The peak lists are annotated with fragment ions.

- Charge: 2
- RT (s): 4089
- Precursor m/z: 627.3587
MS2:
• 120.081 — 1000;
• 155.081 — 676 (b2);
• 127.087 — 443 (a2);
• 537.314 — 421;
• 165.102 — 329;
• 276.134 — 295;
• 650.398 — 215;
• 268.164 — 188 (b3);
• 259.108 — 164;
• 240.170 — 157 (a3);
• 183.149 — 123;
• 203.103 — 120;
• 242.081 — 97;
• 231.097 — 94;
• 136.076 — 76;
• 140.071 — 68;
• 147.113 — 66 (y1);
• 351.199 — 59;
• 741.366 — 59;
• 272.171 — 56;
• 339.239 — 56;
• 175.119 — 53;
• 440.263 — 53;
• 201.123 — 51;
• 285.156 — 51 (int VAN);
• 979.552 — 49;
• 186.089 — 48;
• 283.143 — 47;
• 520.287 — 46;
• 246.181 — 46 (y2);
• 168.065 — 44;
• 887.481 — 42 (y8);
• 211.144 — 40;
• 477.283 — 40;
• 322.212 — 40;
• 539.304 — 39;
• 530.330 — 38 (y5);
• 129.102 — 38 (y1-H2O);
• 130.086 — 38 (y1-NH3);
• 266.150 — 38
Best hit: GPIVEEVANVVK
Confidence in the match: near certain, 99%
Intensity explained: 32%; Cleavages seen: 6 of 11; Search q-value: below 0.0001; Organism: Priestia megaterium; Neutral mass: 1252.703 Da; Residues whose order the peaks leave open: G1-P2, E5-V7, A8-V10

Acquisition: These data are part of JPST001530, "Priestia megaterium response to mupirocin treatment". Origin (species): Priestia megaterium NBRC 15308 = ATCC 14581. Experimental condition: strain: NBRC 15308 (ATCC 14581). Digestion protease: trypsin. Instrument used: Q Exactive.